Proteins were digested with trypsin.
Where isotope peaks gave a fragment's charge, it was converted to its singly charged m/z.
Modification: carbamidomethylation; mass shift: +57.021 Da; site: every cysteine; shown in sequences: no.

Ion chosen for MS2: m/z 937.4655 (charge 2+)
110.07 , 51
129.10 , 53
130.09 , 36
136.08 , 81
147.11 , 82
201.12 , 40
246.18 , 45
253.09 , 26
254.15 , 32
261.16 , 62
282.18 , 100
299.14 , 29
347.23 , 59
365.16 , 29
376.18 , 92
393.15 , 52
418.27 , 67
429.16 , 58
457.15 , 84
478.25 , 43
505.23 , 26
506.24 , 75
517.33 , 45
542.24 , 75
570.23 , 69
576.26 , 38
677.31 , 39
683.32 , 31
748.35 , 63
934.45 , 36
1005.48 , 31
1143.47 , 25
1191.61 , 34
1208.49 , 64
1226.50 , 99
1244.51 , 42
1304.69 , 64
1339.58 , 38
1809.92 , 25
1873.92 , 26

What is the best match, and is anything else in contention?
GM[+15.9949]DHIIEDDTTIVATVK
Estimated confidence: 0.99
Lower-ranked matches: none in contention

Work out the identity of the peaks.
110.07 = immonium H, 129.10 = y1-H2O, 130.09 = y1-NH3, 147.11 = y1, 201.12 = internal TV, 246.18 = y2, 253.09 = internal DH, 347.23 = y3, 393.15 = b4-CH4SO, 418.27 = y4, 429.16 = a4, 457.15 = b4, 506.24 = b5-CH4SO, 517.33 = y5, 542.24 = a5, 570.23 = b5, 683.32 = b6, 1143.47 = b10, 1191.61 = y11, 1226.50 = b11-H2O, 1244.51 = b11, 1304.69 = y12, 1339.58 = b12-H2O, 1873.92 = p